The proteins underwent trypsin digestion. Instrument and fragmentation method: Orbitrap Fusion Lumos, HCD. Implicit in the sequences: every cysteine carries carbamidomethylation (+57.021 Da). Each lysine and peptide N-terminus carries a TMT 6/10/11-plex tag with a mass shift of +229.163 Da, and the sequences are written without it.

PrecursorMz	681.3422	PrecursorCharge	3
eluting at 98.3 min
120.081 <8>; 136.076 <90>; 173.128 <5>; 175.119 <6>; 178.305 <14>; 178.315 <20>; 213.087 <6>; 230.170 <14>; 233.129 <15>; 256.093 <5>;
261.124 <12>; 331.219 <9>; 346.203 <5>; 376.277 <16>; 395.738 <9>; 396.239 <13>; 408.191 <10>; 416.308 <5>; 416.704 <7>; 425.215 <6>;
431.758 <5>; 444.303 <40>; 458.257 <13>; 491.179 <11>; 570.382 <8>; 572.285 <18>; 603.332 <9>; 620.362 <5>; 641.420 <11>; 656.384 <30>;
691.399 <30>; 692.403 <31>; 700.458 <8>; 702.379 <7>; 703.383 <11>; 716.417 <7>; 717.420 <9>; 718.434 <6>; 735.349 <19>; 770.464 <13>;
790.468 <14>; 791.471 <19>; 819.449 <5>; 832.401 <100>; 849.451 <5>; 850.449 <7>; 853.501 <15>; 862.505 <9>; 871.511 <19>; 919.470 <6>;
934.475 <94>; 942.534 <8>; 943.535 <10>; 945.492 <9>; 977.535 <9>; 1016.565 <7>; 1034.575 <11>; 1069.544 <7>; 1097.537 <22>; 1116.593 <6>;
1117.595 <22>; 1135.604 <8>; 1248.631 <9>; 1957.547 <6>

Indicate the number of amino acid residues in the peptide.
The peptide has 14 residues.

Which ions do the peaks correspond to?
y1 175.119
y3 425.215
y4 572.285
y5 735.349
y6 832.401
y6++ 416.704
y7 945.492
b1 331.219
b2 444.303
b4 656.384
b5 819.449
b6 934.475
b7 1097.537
y3-NH3 408.191
a2 416.308
a7 1069.544
internal PD 213.087
internal PY-CO 233.129
internal PY 261.124
internal PDYD 491.179
Imm-F 120.081
Imm-Y 136.076
intact tag 230.170

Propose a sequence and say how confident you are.
TIPDYDYLPYFYSR
Probability: 0.99
Other possibilities: none in contention